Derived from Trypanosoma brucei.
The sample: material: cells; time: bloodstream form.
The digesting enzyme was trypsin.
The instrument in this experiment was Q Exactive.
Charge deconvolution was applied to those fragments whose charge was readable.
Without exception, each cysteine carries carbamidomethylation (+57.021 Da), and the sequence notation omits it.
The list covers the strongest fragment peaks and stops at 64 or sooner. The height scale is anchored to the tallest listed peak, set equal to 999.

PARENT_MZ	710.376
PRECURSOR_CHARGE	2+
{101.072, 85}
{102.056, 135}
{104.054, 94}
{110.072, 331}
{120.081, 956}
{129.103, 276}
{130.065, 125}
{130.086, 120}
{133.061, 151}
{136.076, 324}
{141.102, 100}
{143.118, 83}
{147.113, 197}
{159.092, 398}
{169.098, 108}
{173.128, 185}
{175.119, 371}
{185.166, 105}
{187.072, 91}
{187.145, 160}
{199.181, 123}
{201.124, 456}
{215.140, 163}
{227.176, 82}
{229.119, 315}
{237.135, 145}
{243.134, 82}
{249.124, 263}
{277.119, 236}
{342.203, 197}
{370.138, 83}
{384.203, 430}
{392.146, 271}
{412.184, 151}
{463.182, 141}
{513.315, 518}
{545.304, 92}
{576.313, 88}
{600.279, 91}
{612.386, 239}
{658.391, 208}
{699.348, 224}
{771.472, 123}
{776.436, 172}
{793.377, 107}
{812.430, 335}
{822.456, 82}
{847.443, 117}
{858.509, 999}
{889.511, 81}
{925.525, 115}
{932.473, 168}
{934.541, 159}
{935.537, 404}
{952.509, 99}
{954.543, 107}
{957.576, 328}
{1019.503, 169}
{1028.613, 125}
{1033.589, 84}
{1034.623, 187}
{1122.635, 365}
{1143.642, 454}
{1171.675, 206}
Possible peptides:
1. FEDAVSLLQELR (99%)
Modified residues: none | Theoretical neutral mass: 1418.7405 Da | Cleavages seen: 8 of 11 | Source protein: Soluble N-ethylmaleimide sensitive factor (NSF) attachment protein, putative (TB927.1.3110, Q4GYR2) | Protein's organism: Trypanosoma brucei | Observed mass: 1418.737 Da | Residues the ladder does not order: F1-E2, Q9-L11
Matched peaks: 101.07 [Imm-Q]; 102.06 [Imm-E]; 120.08 [Imm-F]; 175.12 [y_1]; 249.12 [a_2]; 277.12 [b_2]; 392.15 [b_3]; 463.18 [b_4]; 545.30 [y_4]; 658.39 [y_5]; 771.47 [y_6]; 858.51 [y_7]; 957.58 [y_8]; 1028.61 [y_9]; 1143.64 [y_10]